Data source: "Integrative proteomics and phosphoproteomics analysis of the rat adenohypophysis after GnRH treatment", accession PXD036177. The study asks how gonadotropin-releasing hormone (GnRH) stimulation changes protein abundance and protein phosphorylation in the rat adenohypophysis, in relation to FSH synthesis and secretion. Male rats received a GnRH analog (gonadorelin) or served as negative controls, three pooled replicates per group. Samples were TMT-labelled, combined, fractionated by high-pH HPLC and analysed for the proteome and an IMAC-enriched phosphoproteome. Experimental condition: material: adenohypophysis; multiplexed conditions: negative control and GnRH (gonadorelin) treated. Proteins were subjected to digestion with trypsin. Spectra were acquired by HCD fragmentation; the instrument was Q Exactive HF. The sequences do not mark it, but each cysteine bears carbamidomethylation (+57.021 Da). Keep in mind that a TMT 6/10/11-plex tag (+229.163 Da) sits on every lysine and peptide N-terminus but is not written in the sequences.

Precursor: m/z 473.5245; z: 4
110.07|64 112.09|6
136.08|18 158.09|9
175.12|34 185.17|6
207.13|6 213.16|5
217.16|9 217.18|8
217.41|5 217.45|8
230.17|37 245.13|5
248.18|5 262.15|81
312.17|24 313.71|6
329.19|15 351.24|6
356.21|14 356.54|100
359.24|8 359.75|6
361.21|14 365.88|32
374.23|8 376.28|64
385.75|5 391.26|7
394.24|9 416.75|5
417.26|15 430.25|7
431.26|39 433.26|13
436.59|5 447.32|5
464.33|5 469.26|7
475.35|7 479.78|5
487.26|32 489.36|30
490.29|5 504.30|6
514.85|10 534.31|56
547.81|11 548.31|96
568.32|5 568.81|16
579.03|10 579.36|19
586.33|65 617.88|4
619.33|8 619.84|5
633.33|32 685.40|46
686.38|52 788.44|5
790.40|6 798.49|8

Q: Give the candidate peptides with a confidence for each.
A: KCPYEEHIK (prob. 0.99)

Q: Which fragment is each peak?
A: 376.28 y1+ +K | 489.36 y2+ +I | 313.71 y3++ +H | 374.23 b2++ +KC | 504.30 b4++ +PY | 568.81 b5++ +E | 633.33 b6++ +E | 110.07 imm H | 136.08 imm Y | 230.17 whole tag